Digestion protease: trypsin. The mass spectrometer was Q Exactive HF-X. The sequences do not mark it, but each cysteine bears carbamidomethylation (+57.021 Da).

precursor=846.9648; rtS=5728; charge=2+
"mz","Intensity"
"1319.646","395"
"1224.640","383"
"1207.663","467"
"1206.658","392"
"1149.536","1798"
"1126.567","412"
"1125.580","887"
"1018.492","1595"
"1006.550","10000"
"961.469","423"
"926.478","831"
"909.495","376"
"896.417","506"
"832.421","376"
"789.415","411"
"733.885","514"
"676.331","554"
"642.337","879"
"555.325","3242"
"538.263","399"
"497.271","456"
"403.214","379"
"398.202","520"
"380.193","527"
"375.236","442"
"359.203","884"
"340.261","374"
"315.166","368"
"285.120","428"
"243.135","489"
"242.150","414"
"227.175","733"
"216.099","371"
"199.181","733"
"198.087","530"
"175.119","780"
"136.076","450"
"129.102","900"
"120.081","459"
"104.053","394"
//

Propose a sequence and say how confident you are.
LILEVAQHLGEN[Deamidated]TVR, fairly high, 95%

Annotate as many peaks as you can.
* 175.12 = y1
* 199.18 = a2
* 227.18 = b2
* 340.26 = b3
* 375.24 = y3
* 676.33 = y6
* 733.89 = y13²⁺
* 789.42 = y7
* 926.48 = y8
* 1125.58 = y10
* 1224.64 = y11